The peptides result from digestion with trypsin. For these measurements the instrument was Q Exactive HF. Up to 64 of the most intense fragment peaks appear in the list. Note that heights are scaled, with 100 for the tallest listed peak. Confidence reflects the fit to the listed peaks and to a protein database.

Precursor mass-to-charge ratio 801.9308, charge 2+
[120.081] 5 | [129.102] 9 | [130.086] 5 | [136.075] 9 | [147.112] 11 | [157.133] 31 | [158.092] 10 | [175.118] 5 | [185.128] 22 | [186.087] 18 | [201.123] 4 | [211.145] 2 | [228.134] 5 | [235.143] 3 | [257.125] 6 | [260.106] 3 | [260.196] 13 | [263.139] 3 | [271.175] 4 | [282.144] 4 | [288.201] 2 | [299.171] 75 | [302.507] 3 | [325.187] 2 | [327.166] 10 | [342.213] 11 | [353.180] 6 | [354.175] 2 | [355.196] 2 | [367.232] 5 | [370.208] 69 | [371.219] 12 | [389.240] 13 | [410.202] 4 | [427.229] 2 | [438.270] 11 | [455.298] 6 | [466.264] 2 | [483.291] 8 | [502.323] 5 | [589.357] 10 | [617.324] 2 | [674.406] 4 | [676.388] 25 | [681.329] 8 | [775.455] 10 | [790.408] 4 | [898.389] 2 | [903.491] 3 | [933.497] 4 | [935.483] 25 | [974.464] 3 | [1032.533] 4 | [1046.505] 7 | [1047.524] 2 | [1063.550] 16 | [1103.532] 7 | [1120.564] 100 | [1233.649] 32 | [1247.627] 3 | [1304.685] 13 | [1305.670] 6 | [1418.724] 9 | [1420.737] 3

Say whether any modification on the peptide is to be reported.
Yes. What should be reported: carbamidomethylation on C8.

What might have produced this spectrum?
1) AINALGQC(cam)VSSIELK - secure

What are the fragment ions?
129.102: y1-H2O, 130.086: y1-NH3, 147.112: y1, 157.133: a2, 158.092: int NA-CO, 185.128: b2, 186.087: int NA, 201.123: int SI, 228.134: int IN, 260.106: int C(cam)V, 260.196: y2, 271.175: a3, 282.144: b3-NH3, 299.171: b3, 342.213: a4, 353.180: b4-NH3, 370.208: b4, 389.240: y3, 455.298: a5, 466.264: b5-NH3, 483.291: b5, 502.323: y4, 589.357: y5, 617.324: y11++, 676.388: y6, 775.455: y7, 935.483: y8, 1063.550: y9, 1103.532: y10-NH3, 1120.564: y10, 1233.649: y11, 1304.685: y12, 1418.724: y13